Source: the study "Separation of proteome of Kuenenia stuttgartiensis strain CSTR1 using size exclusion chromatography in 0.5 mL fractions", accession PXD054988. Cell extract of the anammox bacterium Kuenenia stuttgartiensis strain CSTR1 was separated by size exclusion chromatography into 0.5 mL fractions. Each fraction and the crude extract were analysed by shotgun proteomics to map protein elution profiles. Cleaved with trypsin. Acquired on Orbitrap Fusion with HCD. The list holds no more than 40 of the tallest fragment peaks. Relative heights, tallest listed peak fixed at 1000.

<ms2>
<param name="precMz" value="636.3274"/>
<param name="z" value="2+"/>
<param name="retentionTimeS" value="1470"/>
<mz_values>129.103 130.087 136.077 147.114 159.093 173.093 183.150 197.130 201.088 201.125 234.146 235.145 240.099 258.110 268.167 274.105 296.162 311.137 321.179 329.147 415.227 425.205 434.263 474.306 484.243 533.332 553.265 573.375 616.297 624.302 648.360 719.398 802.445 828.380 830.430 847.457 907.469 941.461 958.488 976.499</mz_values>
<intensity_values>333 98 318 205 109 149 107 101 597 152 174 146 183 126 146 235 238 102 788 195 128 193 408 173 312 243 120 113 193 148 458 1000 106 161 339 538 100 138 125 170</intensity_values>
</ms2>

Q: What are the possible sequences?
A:
1. [-17.0265]-QLAEQADVISSK (prob. 99%)

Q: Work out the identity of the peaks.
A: y1+ 147.114; y2+ 234.146; y3+ 321.179; y4+ 434.263; y5+ 533.332; y6+ 648.360; y7+ 719.398; y8+ 847.457; y9+ 976.499; b3+ 296.162; b4+ 425.205; b5+ 553.265; b6+ 624.302; y1-H2O+ 129.103; y1-NH3+ 130.087; y8-NH3+ 830.430; y8-H2O++ 415.227; y9-H2O+ 958.488; a2+ 197.130; a3+ 268.167; internal AE-CO 173.093; internal AE 201.088; internal IS 201.125; internal EQ-H2O 240.099; internal EQ 258.110; internal AEQ-H2O 311.137; internal AEQ 329.147

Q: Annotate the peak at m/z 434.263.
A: m/z 434.263 is identified as y4+, representing the last 4 residues (ISSK), charge 1+.